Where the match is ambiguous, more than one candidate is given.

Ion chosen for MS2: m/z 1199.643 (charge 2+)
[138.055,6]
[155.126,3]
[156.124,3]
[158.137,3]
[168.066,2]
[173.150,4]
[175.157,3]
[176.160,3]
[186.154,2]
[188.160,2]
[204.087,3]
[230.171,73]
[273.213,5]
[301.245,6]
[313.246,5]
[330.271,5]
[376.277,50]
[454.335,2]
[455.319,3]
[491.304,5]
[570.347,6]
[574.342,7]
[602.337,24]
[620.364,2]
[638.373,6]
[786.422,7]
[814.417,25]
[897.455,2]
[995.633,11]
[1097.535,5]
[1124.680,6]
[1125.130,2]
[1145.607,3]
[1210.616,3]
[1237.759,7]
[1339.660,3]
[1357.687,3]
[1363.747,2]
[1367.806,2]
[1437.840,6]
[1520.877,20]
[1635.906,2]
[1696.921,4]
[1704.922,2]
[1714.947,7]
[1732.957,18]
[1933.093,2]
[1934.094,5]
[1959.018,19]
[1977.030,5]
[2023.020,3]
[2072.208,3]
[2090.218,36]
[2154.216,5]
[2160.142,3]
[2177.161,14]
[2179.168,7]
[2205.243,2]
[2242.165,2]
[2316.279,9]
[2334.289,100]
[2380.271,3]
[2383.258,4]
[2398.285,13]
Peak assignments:
ion	m/z
whole tag	230.17
y1	376.28
y12-CH4SO	2090.22
b5	814.42
b3	602.34
y9-CH4SO	1520.88
b13-CH4SO	1959.02
y11-CH4SO	1732.96
precursor	2398.29
y4	995.63
a3	574.34
y6	1237.76
a5	786.42
y8	1437.84
y3	638.37
internal DK[TMT6plex]P	570.35
y5	1124.68
b8-CH4SO	1097.54
y2	491.30
y12	2154.22
b11-CH4SO	1696.92
b10-CH4SO	1339.66
b13	2023.02
b9-CH4SO	1210.62
y13-CH4SO	2205.24
y10-CH4SO	1635.91
b6-CH4SO	897.46
y3-H2O	620.36
Sequence: [Acetyl]-SDK[TMT6plex]PDM[Oxidation]AEIEK[TMT6plex]FDK[TMT6plex]
Chance of being right: 0.99
Calculated mass: 2397.2706 Da; Matched intensity: 61%; Bond coverage: 10 of 13; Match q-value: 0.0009; Organism: Homo sapiens

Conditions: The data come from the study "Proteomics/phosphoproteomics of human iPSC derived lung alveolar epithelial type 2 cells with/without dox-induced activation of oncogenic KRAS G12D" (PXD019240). The sample was sourced from Homo sapiens. Sample details: strain: iPSC line with NKX2-1 GFP and SFTPC tdTomato reporters; material: iPSC-derived alveolar epithelial type 2 cells; genotype: doxycycline-inducible KRAS G12D in AAVS1; extract: whole proteome; tmt mix: doxycycline vs vehicle. The proteins had been digested by trypsin. The instrument used was Q Exactive HF-X. The software merged each recognised isotope cluster into one peak at charge 1.